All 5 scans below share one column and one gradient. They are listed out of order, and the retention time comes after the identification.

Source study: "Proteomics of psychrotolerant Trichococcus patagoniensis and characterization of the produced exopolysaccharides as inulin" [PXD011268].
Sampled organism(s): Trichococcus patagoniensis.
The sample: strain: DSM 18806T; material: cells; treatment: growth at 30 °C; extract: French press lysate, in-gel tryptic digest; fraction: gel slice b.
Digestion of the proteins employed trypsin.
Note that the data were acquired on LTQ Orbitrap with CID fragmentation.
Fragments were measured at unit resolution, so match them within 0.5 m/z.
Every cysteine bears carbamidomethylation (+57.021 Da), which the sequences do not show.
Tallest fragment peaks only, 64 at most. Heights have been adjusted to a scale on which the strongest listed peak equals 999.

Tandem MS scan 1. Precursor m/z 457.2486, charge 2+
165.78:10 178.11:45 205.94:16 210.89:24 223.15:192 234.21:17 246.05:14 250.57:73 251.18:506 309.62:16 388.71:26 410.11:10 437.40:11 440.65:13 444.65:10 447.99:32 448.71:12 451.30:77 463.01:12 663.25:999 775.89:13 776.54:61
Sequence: HLPDLYR (95%)
Peak labels:
165.78 10 ?
178.11 45 ?
205.94 16 ?
210.89 24 ?
223.15 192 a2
234.21 17 ?
246.05 14 ?
250.57 73 ?
251.18 506 b2
309.62 16 ?
388.71 26 y6^2
410.11 10 ?
437.40 11 ?
440.65 13 ?
444.65 10 ?
447.99 32 ?
448.71 12 ?
451.30 77 y3
463.01 12 ?
663.25 999 y5
775.89 13 ?
776.54 61 y6
Elution time: 22.1 minutes

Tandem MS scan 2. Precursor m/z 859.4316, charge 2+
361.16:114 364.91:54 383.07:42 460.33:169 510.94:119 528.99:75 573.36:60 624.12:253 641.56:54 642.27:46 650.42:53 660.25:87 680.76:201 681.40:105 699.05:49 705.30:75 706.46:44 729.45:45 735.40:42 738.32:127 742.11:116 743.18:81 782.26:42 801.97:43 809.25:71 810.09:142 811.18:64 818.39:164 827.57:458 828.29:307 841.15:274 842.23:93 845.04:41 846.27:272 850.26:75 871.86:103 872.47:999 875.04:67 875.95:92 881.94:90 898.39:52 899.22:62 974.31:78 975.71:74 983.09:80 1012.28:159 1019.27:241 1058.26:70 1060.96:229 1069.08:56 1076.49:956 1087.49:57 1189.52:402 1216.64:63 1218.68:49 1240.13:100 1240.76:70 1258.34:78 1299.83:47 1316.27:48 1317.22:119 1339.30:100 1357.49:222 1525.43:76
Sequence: ELGTQLGM[+15.9949]PDSIVWR (99%)
Peak labels:
361.16 114 y2
364.91 54 ?
383.07 42 b4-H2O
460.33 169 y3
510.94 119 ?
528.99 75 b5
573.36 60 y4
624.12 253 b6-H2O
641.56 54 ?
642.27 46 ?
650.42 53 ?
660.25 87 y5
680.76 201 ?
681.40 105 b7-H2O
699.05 49 ?
705.30 75 ?
706.46 44 ?
729.45 45 ?
735.40 42 ?
738.32 127 y13^2
742.11 116 ?
743.18 81 ?
782.26 42 ?
801.97 43 ?
809.25 71 ?
810.09 142 ?
811.18 64 ?
818.39 164 a8
827.57 458 ?
828.29 307 b8-H2O
841.15 274 ?
842.23 93 ?
845.04 41 ?
846.27 272 b8
850.26 75 precursor-H2O^2
871.86 103 ?
872.47 999 y7
875.04 67 ?
875.95 92 ?
881.94 90 ?
898.39 52 ?
899.22 62 ?
974.31 78 ?
975.71 74 ?
983.09 80 ?
1012.28 159 ?
1019.27 241 y8
1058.26 70 ?
1060.96 229 ?
1069.08 56 ?
1076.49 956 y9
1087.49 57 ?
1189.52 402 y10
1216.64 63 ?
1218.68 49 ?
1240.13 100 ?
1240.76 70 ?
1258.34 78 b12
1299.83 47 ?
1316.27 48 ?
1317.22 119 ?
1339.30 100 ?
1357.49 222 b13
1525.43 76 ?
Elution time: 37.2 minutes

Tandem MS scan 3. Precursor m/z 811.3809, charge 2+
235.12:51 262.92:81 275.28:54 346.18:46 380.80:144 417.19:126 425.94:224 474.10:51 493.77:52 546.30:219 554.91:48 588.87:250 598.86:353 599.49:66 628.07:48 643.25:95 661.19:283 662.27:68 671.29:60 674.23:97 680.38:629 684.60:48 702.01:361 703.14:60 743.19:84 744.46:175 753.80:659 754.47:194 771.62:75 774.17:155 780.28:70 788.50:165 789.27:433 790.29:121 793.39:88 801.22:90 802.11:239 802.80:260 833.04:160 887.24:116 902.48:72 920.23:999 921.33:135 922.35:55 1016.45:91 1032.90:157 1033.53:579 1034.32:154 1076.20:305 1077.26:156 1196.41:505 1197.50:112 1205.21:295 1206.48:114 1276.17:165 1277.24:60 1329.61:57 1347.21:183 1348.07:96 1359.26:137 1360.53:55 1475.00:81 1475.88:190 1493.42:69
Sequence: DFYYLMKDEAAQK (99%)
Peak labels:
235.12 51 a2
262.92 81 b2
275.28 54 ?
346.18 46 y3
380.80 144 ?
417.19 126 y4
425.94 224 b3
474.10 51 ?
493.77 52 ?
546.30 219 y5
554.91 48 ?
588.87 250 b4
598.86 353 y10^2
599.49 66 ?
628.07 48 ?
643.25 95 ?
661.19 283 y6
662.27 68 y6 M+1
671.29 60 y11-H2O^2
674.23 97 a5 or b11^2
680.38 629 y11^2
684.60 48 ?
702.01 361 b5
703.14 60 b5 M+1
743.19 84 ?
744.46 175 ?
753.80 659 y12^2
754.47 194 ?
771.62 75 ?
774.17 155 ?
780.28 70 ?
788.50 165 ?
789.27 433 y7
790.29 121 y7 M+1
793.39 88 ?
801.22 90 ?
802.11 239 precursor-H2O^2
802.80 260 ?
833.04 160 b6
887.24 116 ?
902.48 72 ?
920.23 999 y8
921.33 135 y8 M+1
922.35 55 ?
1016.45 91 ?
1032.90 157 ?
1033.53 579 y9
1034.32 154 ?
1076.20 305 b8
1077.26 156 b8 M+1
1196.41 505 y10
1197.50 112 y10 M+1
1205.21 295 b9
1206.48 114 ?
1276.17 165 b10
1277.24 60 b10 M+1
1329.61 57 ?
1347.21 183 b11
1348.07 96 b11 M+1
1359.26 137 y11
1360.53 55 ?
1475.00 81 ?
1475.88 190 ?
1493.42 69 ?
Elution time: 34.2 minutes

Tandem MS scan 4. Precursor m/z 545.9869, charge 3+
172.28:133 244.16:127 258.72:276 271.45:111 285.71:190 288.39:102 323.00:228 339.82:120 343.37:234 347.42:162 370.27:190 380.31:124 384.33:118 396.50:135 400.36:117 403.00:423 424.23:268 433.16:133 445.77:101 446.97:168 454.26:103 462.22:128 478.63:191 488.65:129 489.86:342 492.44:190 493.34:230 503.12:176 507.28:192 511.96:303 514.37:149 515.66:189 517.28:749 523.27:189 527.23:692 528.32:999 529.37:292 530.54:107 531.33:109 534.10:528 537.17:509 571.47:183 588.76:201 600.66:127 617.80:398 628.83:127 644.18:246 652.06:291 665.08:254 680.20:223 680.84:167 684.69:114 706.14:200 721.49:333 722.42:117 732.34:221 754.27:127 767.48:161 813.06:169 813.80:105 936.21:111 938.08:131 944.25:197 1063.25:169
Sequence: KVLIIGASSSYGLATR (95%)
Peak labels:
172.28 133 ?
244.16 127 ?
258.72 276 ?
271.45 111 ?
285.71 190 ?
288.39 102 ?
323.00 228 ?
339.82 120 ?
343.37 234 ?
347.42 162 ?
370.27 190 ?
380.31 124 ?
384.33 118 y7^2
396.50 135 ?
400.36 117 ?
403.00 423 ?
424.23 268 ?
433.16 133 ?
445.77 101 ?
446.97 168 ?
454.26 103 b4
462.22 128 ?
478.63 191 ?
488.65 129 ?
489.86 342 ?
492.44 190 ?
493.34 230 ?
503.12 176 ?
507.28 192 ?
511.96 303 ?
514.37 149 ?
515.66 189 ?
517.28 749 y5
523.27 189 ?
527.23 692 ?
528.32 999 ?
529.37 292 ?
530.54 107 ?
531.33 109 ?
534.10 528 ?
537.17 509 ?
571.47 183 ?
588.76 201 b12^2
600.66 127 ?
617.80 398 ?
628.83 127 ?
644.18 246 ?
652.06 291 ?
665.08 254 ?
680.20 223 y6
680.84 167 b14^2
684.69 114 ?
706.14 200 ?
721.49 333 ?
722.42 117 ?
732.34 221 ?
754.27 127 ?
767.48 161 y7
813.06 169 ?
813.80 105 ?
936.21 111 ?
938.08 131 ?
944.25 197 ?
1063.25 169 ?
Elution time: 29.8 minutes

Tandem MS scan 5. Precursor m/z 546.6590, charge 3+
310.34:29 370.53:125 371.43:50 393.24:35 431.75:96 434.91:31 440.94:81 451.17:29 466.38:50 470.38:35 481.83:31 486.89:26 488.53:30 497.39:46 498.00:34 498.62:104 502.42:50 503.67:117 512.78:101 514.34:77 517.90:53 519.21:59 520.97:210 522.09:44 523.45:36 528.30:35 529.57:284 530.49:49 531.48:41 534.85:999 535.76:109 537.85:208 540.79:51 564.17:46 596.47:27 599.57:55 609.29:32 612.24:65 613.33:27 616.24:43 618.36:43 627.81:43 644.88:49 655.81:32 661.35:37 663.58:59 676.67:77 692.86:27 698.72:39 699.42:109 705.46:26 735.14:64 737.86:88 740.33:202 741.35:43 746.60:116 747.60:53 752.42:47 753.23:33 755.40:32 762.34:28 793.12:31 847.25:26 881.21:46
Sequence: QLAKETVKPEKPAAK (99%)
Peak labels:
310.34 29 ?
370.53 125 y7^2
371.43 50 ?
393.24 35 ?
431.75 96 ?
434.91 31 ?
440.94 81 b8-H2O^2 or b4
451.17 29 ?
466.38 50 ?
470.38 35 ?
481.83 31 ?
486.89 26 ?
488.53 30 ?
497.39 46 ?
498.00 34 ?
498.62 104 ?
502.42 50 ?
503.67 117 ?
512.78 101 ?
514.34 77 y5
517.90 53 ?
519.21 59 ?
520.97 210 ?
522.09 44 ?
523.45 36 ?
528.30 35 ?
529.57 284 ?
530.49 49 ?
531.48 41 ?
534.85 999 y10^2
535.76 109 ?
537.85 208 ?
540.79 51 ?
564.17 46 ?
596.47 27 ?
599.57 55 ?
609.29 32 ?
612.24 65 ?
613.33 27 ?
616.24 43 ?
618.36 43 ?
627.81 43 ?
644.88 49 ?
655.81 32 ?
661.35 37 ?
663.58 59 ?
676.67 77 ?
692.86 27 ?
698.72 39 ?
699.42 109 ?
705.46 26 ?
735.14 64 ?
737.86 88 b14-NH3^2 or b14-H2O^2
740.33 202 y7
741.35 43 y7 M+1
746.60 116 b14^2 or y14-H2O^2
747.60 53 ?
752.42 47 ?
753.23 33 ?
755.40 32 ?
762.34 28 ?
793.12 31 ?
847.25 26 ?
881.21 46 ?
Elution time: 8.3 minutes